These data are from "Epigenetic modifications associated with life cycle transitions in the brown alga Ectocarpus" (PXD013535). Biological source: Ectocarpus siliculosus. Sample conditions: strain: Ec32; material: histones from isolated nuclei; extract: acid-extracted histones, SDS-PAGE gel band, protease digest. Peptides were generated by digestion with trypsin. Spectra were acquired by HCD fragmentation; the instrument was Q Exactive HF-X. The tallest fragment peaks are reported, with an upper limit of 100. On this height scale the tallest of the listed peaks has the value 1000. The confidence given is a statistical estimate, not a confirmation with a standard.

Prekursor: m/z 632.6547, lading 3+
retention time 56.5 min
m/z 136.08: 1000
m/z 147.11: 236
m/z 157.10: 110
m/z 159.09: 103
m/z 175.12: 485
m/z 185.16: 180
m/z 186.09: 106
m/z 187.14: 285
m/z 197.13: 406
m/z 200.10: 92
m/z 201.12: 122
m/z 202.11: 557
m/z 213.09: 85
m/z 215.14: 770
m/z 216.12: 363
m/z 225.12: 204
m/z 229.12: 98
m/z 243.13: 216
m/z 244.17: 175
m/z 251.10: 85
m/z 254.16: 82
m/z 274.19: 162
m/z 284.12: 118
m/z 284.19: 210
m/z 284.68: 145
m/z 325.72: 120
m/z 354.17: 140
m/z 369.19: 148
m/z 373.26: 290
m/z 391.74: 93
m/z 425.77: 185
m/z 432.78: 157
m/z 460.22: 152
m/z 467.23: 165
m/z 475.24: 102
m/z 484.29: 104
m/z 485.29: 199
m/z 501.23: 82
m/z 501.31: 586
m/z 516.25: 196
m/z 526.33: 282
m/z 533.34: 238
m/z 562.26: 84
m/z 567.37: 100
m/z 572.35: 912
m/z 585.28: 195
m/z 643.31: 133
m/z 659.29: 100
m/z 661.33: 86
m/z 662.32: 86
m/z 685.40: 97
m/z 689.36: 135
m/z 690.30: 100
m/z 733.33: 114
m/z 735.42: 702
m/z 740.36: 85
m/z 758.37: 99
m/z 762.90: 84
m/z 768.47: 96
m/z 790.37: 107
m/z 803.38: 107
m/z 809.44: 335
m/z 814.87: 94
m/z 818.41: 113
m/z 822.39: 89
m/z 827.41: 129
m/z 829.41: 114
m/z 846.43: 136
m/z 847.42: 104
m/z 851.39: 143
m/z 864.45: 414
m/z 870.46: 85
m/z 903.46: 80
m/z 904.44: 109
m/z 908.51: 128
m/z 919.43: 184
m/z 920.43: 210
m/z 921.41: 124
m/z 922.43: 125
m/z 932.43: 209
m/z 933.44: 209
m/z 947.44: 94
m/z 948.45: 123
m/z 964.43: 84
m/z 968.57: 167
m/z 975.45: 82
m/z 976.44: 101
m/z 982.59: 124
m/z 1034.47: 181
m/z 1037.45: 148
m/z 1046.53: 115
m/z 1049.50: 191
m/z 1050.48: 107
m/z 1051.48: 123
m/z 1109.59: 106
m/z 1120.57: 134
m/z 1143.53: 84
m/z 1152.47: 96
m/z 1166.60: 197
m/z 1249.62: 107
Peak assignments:
175.12	y(1)
274.19	y(2)
373.26	y(3)
501.31	y(4)
572.35	y(5)
735.42	y(6)
864.45	y(7)
1120.57	y(10)
1249.62	y(11)
689.36	y(12)^2
762.90	y(13)^2
827.41	y(14)^2
243.13	b(2)
847.42	b(7)
904.44	b(8)
484.29	y(4)-17
818.41	y(14)-18^2
225.12	b(2)-18
354.17	b(3)-18
501.23	b(4)-18
758.37	b(6)-18
829.41	b(7)-18
1143.53	b(10)-18
215.14	a(2)
186.09	internal GQ
200.10	internal AQ
136.08	imm(Y)
Putative IDs:
* ELEFKEAGQEYAQVVR: 0.99
Calculated monoisotopic mass: 1894.9425 Da
Precursor error: -0.1 ppm
Matched intensity: 40%
Bond coverage: 14 of 15
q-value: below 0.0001
Protein: Eukaryotic translation initiation factor 4C (EIF1, D7FLZ6)
Position in protein: 25-40
Species: Ectocarpus siliculosus
Residues whose order the peaks leave open: E1-L2